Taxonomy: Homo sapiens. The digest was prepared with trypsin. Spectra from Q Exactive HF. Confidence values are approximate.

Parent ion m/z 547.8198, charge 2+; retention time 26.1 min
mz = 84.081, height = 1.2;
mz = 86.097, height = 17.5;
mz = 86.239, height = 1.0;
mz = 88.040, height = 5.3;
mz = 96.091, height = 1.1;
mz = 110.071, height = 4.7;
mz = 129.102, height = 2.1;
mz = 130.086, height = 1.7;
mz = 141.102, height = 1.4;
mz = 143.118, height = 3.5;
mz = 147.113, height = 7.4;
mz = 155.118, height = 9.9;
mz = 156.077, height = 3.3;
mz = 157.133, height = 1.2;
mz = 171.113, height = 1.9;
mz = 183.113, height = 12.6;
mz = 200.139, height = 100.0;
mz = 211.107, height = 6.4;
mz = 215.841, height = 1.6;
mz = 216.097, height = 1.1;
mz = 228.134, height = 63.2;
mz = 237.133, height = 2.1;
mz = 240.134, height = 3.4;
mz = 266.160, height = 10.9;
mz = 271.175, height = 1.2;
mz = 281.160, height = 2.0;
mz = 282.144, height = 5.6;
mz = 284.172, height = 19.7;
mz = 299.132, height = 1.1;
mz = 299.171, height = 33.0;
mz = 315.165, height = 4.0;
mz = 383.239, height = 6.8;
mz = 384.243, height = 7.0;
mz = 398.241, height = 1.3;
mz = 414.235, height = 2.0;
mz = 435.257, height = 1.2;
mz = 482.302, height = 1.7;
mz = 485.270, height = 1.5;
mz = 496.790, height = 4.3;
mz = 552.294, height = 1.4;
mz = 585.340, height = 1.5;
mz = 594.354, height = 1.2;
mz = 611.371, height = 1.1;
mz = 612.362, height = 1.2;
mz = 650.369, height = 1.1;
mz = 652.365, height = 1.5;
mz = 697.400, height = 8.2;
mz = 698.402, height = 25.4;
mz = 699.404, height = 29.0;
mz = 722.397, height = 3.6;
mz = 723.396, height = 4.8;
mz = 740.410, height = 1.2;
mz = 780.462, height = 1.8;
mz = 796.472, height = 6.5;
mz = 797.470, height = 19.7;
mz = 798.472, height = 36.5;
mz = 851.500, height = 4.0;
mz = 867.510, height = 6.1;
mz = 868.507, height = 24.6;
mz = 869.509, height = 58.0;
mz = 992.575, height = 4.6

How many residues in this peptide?
Number of residues: 10.

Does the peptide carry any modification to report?
The answer is no.

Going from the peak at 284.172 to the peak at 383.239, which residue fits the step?
The residue mass of valine (V) is 99.068, which matches the gap of 99.067.

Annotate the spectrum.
{"imm K-NH3": 84.081, "imm L/I": 86.097, "imm H": 110.071, "y1-H2O": 129.102, "y1-NH3": 130.086, "internal AV-CO": 143.118, "y1": 147.113, "internal AV": 171.113, "a2": 200.139, "b2-NH3": 211.107, "internal SQ": 216.097, "b2": 228.134, "internal VH": 237.133, "y2-H2O": 266.160, "a3": 271.175, "b3-H2O": 281.160, "b3-NH3": 282.144, "y2": 284.172, "b3": 299.171, "internal VSQ": 315.165, "y3": 383.239, "b4": 398.241, "internal VSQV": 414.235, "y4": 482.302, "b5": 485.270, "y6": 697.400, "y7": 796.472, "y8": 867.510}

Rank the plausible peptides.
  NLAVSQVVHK (confidence 99%)

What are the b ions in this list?
b2, b3, b4 and b5.

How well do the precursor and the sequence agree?
The deviation from the calculated m/z of 547.8195 is +0.6 ppm.

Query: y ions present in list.
y1, y2, y3, y4, y6, y7 and y8.

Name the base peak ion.
m/z: 200.139 | Ion: a2 | Description: the first 2 residues (NL), charge 1+, minus CO